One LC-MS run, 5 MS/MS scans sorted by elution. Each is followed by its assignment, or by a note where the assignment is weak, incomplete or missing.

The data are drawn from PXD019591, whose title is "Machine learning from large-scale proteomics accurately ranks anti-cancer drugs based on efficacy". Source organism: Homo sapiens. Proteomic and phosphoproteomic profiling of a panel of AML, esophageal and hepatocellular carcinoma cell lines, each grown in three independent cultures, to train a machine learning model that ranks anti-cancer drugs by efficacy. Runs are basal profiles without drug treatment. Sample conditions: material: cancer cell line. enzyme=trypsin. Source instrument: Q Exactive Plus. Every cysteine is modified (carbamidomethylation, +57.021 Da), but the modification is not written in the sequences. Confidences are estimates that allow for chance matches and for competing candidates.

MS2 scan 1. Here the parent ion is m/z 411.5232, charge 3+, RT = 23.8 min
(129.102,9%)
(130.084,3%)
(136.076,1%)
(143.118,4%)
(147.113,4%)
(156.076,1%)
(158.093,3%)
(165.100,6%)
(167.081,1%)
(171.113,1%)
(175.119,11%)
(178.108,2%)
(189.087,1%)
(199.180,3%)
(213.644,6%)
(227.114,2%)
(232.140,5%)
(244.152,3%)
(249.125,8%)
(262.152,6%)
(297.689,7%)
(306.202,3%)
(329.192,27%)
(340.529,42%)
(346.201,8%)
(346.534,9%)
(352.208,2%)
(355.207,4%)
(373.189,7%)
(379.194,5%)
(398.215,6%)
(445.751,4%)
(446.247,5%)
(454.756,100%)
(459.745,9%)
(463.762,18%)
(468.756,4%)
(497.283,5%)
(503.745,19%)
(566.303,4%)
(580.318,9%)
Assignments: 175.119 y(1), 232.140 y(2), 329.192 y(3), 165.100 y(3)²⁺, 158.093 y(1)-NH3, 398.215 y(4)-H3PO4, 497.283 y(5)-H3PO4, 503.745 y(9)-H3PO4²⁺, 355.207 b(3)-NH3, 178.108 b(3)-NH3²⁺
Leading candidate: KSRVS[Phospho]VS[Phospho]PGR - 40%; or KS[Phospho]RVSVS[Phospho]PGR - 20%
These differ only in where the modification sits.

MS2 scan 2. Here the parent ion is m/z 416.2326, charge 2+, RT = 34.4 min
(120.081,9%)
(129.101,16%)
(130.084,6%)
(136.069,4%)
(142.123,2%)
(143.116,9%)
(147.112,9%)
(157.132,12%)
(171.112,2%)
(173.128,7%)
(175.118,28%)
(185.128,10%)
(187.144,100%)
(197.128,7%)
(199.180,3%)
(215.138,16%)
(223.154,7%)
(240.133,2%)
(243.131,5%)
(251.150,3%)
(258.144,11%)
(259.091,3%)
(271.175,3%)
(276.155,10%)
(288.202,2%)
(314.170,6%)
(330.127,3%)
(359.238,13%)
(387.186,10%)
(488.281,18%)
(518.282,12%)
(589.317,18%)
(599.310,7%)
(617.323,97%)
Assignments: 175.118 y(1), 288.202 y(2), 359.238 y(3), 488.281 y(4), 617.323 y(5), 215.138 b(2), 271.175 y(2)-NH3, 599.310 y(5)-H2O, 197.128 b(2)-H2O, 187.144 a(2), 157.132 int AI-CO, 185.128 int AI, 243.131 int LE, 259.091 int EE, 314.170 int EAI, 330.127 int EEA
Leading candidate: TLEEAIR - 85%; or TLEEALR - 5%
I/L variants: identical fragment masses.

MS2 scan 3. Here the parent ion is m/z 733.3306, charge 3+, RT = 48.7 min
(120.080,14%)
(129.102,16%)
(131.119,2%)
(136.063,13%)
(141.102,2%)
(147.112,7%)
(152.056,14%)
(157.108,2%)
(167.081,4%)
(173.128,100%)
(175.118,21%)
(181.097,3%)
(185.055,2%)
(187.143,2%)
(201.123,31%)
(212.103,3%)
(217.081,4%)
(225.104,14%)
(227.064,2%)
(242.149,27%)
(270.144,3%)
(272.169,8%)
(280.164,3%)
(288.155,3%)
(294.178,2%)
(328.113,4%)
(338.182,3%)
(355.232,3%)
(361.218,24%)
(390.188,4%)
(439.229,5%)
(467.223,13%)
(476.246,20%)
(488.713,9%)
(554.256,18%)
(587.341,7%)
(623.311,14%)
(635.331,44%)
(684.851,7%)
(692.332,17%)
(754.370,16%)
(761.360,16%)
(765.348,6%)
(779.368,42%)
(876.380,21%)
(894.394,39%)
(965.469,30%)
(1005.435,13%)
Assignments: 175.118 y(1), 361.218 y(3), 476.246 y(4), 623.311 y(5), 201.123 b(2), 288.155 b(3), 754.370 b(7), 965.469 b(9), 157.108 y(1)-H2O, 692.332 y(6)-H3PO4, 779.368 y(7)-H3PO4, 390.188 y(7)-H3PO4²⁺, 894.394 y(8)-H3PO4, 270.144 b(3)-H2O, 173.128 a(2), 212.103 int PN, 217.081 int SE, 242.149 int IQ, 338.182 int IHS, 467.223 int SEIH, 120.080 F immonium
Leading candidate: SLSEIHSPNIQDSS[Phospho]FDSVR - 90%; or SLSEIHSPNIQDS[Phospho]SFDSVR - 10%
These differ only in where the modification sits.
Protein match: Shugoshin 2 (SGO2, Q562F6)

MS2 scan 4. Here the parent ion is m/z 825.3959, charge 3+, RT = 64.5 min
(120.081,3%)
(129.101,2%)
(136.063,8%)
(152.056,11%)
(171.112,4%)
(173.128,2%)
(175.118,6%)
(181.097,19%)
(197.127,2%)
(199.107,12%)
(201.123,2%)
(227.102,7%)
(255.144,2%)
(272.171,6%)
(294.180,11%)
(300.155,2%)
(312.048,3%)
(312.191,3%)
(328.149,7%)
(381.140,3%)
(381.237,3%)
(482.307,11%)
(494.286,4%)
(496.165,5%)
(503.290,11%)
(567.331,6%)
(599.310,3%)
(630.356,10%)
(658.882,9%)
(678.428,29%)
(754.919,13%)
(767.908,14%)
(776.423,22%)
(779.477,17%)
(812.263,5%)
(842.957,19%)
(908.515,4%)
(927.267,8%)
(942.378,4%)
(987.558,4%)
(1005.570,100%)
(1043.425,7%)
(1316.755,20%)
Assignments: none
Leading candidate: unidentified

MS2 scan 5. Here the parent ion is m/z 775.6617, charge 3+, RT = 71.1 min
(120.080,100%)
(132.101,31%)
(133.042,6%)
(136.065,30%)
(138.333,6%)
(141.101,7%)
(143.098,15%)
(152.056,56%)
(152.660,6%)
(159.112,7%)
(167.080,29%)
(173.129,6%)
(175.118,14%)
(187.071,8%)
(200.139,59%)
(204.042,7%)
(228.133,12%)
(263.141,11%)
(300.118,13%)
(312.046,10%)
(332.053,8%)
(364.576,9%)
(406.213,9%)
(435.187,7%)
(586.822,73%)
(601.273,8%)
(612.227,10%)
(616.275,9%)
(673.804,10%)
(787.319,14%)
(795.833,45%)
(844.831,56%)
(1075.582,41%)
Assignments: none
Leading candidate: unidentified